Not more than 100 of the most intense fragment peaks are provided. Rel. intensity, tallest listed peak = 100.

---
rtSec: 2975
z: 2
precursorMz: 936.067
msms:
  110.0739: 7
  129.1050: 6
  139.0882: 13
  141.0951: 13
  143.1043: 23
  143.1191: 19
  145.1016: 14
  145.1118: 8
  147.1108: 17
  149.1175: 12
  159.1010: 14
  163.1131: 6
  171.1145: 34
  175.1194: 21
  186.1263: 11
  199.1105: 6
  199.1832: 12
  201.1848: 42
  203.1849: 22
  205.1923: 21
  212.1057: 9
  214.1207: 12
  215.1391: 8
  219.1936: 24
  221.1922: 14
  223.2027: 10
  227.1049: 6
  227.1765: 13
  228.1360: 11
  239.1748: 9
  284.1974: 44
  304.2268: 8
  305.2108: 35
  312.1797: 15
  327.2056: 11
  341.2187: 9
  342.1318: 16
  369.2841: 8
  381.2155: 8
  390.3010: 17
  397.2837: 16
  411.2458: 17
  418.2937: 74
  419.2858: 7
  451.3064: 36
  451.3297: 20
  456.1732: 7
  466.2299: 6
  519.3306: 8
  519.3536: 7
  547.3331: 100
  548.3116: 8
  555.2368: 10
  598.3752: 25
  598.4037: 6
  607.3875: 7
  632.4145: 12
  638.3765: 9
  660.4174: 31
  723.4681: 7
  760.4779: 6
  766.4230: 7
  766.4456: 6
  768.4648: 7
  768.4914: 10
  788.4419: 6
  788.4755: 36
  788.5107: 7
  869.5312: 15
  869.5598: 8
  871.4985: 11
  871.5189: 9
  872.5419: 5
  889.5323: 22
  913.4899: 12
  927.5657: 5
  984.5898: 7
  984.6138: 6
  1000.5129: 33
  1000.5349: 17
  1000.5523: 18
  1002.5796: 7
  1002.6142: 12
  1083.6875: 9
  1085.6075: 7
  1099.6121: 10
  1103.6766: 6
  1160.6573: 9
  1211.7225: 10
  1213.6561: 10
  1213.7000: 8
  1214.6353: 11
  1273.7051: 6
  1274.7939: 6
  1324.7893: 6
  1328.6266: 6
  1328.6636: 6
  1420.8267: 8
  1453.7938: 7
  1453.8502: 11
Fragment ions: [(451.3064, "y1"), (598.3752, "y2"), (768.4914, "y4"), (869.5312, "y5"), (1083.6875, "y7"), (1211.7225, "y8"), (1324.7893, "y9"), (1453.8502, "y10"), (418.2937, "b1"), (547.3331, "b2"), (660.4174, "b3"), (788.4755, "b4"), (889.5323, "b5"), (1002.6142, "b6"), (1103.6766, "b7"), (1160.6573, "b8"), (1420.8267, "b10"), (871.5189, "b5-H2O"), (984.6138, "b6-H2O"), (390.3010, "a1"), (519.3536, "a2"), (632.4145, "a3"), (760.4779, "a4"), (927.5657, "precursor-NH3²⁺"), (305.2108, "intact tag")]
Suggested sequence: [iTRAQ8plex]-IEIQTLTGLFK[iTRAQ8plex], 99%
Molecular formula: C73[13C]14H147N19[15N]2O23
Calculated monoisotopic mass: 1870.1389 Da
Explained intensity: 36%
Cleavages seen: 10 of 10
From protein: Caspase-6 (CASP6, A0ABI7Y3V9)
Taxon: Felis catus
Residues the ladder does not order: none

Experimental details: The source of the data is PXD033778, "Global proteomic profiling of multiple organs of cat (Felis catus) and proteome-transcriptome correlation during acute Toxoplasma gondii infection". The sample was prepared from Felis catus. Sample conditions: time: 7 days post-infection. The peptides come from proteins digested with trypsin. Instrument of acquisition: TripleTOF 5600.